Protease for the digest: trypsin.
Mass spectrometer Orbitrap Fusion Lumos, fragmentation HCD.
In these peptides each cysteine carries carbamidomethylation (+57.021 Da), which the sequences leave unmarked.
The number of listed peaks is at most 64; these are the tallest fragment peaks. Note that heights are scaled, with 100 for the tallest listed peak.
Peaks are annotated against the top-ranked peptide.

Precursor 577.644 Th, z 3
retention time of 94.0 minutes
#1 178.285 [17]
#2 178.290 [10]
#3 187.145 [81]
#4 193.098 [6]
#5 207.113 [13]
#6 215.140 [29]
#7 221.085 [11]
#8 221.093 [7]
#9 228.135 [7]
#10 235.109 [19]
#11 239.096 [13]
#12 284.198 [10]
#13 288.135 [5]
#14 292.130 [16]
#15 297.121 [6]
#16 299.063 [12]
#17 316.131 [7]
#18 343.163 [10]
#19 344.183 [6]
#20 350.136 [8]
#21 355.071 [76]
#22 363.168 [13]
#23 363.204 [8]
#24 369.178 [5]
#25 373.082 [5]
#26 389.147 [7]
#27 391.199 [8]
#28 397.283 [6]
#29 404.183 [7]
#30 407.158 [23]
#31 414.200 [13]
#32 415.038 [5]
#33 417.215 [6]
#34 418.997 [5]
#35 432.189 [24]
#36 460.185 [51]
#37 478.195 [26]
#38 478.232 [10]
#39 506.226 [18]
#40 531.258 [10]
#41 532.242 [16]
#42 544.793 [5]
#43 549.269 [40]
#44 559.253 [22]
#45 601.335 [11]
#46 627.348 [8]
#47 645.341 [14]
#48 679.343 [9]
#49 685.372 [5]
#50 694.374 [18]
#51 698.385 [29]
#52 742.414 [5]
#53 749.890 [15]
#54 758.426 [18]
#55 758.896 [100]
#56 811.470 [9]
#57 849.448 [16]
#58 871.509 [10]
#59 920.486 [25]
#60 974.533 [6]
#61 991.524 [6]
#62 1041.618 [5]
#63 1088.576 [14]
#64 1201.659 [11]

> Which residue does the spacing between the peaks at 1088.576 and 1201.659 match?
For a gap of 113.083, the match is leucine or isoleucine (L/I), with residue mass 113.084.

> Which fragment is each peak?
{"627.348": "y5", "698.385": "y6", "811.470": "y7", "974.533": "y8", "1088.576": "y9", "544.793": "y9 2+", "1201.659": "y10", "601.335": "y10 2+", "694.374": "y11 2+", "758.896": "y12 2+", "215.140": "b2", "344.183": "b3", "685.372": "y11-H2O 2+", "749.890": "y12-H2O 2+", "187.145": "a2", "391.199": "int LNY"}

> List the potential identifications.
#1 TIEWLNYIATELHK, probability 99%

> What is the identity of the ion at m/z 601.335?
Peak m/z 601.335 -> y10 2+: the last 10 residues (LNYIATELHK), charge 2+.